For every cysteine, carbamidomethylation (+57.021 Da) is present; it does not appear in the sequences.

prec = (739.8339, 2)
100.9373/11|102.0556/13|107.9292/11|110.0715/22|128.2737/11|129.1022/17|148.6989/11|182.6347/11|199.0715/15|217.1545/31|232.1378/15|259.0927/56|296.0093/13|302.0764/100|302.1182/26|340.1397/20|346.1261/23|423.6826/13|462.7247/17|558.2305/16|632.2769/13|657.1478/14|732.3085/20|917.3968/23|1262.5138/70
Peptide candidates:
#1 KQDSDASGGASEEVV - strong
Elemental formula: C58H95N17O28
Theoretical neutral mass: 1477.6532 Da
Error: +0.0 ppm
Share of listed intensity explained: 35%
Observed mass: 1477.653 Da
Stretches of unproven order: K1-S7, S11-E13
Peak annotations:
mz,ion
102.0556,imm(E)
217.1545,y2
346.1261,int(SEE)
423.6826,b9++
558.2305,b12-H2O++
732.3085,b7
917.3968,b10
1262.5138,b13

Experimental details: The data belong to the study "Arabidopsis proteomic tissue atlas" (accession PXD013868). The sample was obtained from Arabidopsis thaliana. Tissues homogenized, trypsin digested; full proteome fractionated by hydrophilic strong anion exchange (24 fractions), phosphopeptides IMAC-enriched and basic RP fractionated; native SEC (Superose 6, 80 fractions); DDA on Q Exactive HF. Experimental condition: strain: Columbia-0; genotype: wild type. The protein sample was treated with trypsin for digestion. How were the spectra acquired? On Q Exactive HF, using HCD.